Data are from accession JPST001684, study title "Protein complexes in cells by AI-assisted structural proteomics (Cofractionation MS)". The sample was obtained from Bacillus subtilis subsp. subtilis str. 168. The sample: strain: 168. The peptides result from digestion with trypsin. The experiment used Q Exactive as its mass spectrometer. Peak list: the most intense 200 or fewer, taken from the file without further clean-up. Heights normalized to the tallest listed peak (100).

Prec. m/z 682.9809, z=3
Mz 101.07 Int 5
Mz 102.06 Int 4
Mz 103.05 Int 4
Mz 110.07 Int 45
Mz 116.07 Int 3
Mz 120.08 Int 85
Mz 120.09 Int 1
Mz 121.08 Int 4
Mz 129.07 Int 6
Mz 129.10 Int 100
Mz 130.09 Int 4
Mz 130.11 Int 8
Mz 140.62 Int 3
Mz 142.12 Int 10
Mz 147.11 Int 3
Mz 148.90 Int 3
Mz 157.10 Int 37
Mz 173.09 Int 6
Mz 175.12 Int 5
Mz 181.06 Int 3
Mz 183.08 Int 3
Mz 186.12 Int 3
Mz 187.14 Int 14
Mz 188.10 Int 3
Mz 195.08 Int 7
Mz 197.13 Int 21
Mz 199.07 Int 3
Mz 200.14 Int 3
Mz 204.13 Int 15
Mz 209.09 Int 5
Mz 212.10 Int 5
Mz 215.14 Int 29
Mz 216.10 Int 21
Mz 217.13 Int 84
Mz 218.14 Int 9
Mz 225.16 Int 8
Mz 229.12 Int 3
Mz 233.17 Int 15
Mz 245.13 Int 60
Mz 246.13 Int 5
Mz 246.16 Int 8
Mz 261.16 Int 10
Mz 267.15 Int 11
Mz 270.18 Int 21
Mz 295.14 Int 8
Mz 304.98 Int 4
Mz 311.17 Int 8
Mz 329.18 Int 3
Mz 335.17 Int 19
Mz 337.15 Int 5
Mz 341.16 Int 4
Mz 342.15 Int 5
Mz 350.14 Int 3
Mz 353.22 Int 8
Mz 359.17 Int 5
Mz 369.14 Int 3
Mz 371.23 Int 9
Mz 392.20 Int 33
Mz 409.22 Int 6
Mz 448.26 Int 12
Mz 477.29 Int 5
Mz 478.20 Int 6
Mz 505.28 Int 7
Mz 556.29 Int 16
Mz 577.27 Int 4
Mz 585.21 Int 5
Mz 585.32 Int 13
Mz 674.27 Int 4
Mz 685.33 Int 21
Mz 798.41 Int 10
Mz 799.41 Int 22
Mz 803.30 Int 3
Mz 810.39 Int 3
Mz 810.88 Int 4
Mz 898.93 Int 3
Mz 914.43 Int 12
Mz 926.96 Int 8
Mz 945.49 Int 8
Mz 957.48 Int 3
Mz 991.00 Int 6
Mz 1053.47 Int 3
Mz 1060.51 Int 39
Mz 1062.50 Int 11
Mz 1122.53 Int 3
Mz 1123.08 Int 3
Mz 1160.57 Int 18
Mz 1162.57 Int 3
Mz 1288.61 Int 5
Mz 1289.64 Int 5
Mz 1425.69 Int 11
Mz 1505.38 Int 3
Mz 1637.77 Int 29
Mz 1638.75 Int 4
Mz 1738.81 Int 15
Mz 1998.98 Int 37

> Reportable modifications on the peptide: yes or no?
None to report.

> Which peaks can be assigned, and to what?
y1 at 175.12, y2 at 246.16, y3 at 409.22, y4 at 556.29, y5 at 685.33, y6 at 798.41, y7 at 945.49, y8 at 1060.51, b7 at 674.27, b8 at 803.30, y3-NH3 at 392.20, b2-H2O at 183.08, b4-H2O at 369.14, b6-H2O at 585.21, a1 at 102.06, a2 at 173.09, Imm-F at 120.08, Imm-F isotope at 121.08

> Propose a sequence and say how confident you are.
EADADTAEAIDFLEFYAR
Confidence in the match: 99%
Also possible: -

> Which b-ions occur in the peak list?
b7 and b8.

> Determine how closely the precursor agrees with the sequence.
The expected m/z is 682.9812, making the error -0.5 ppm.

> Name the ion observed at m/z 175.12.
That peak, m/z 175.12, is y1: the last residue (R), charge 1+.

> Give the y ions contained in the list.
y1, y2, y3, y4, y5, y6, y7 and y8.